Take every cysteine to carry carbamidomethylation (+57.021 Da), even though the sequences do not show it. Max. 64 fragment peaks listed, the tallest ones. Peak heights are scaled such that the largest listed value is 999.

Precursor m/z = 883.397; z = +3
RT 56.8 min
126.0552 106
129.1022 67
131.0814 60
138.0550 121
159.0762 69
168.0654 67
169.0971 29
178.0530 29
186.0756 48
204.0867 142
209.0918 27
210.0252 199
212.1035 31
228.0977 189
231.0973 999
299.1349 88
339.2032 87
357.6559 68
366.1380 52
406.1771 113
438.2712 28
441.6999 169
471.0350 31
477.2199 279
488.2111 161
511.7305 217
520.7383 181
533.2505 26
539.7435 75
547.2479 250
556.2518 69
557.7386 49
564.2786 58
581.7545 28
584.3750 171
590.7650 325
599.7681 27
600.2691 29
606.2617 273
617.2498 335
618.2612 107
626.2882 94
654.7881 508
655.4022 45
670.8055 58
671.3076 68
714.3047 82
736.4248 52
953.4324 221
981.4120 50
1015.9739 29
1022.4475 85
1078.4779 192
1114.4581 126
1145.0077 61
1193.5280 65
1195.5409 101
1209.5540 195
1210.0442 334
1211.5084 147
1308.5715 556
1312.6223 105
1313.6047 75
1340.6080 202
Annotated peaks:
- AS-CO internal, 131.0814
- AS internal, 159.0762
- PA internal, 169.0971
- y2, 231.0973
- b6++, 357.6559
- b7++, 406.1771
- b8++, 441.6999
- b9++, 477.2199
- b4, 488.2111
- b10-H2O++, 511.7305
- b10++, 520.7383
- b11-H2O++, 547.2479
- b11++, 556.2518
- y9++, 557.7386
- b12-H2O++, 590.7650
- b12++, 599.7681
- b12++ iso1, 600.2691
- y10++, 606.2617
- b5, 617.2498
- b13-H2O++, 626.2882
- y11++, 654.7881
- b14++, 670.8055
- b14++ iso1, 671.3076
- b6, 714.3047
- b9, 953.4324
- b20++, 1015.9739
- b10-H2O, 1022.4475
- y9, 1114.4581
- b22++, 1145.0077
- b23++, 1209.5540
- y10, 1211.5084
- y11, 1308.5715
- b14, 1340.6080
Possible sequences:
1. RSEDEPPAASASAAPPPQRDEEEPD 99%
Formula: C108H166N32O46
Matched intensity: 69%
Bonds covered: 15 of 24
Organism: Homo sapiens
Order taken from the database: R1-D4, P17-D20, P24-D25

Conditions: The sample comes from Homo sapiens. Fragmentation used: HCD.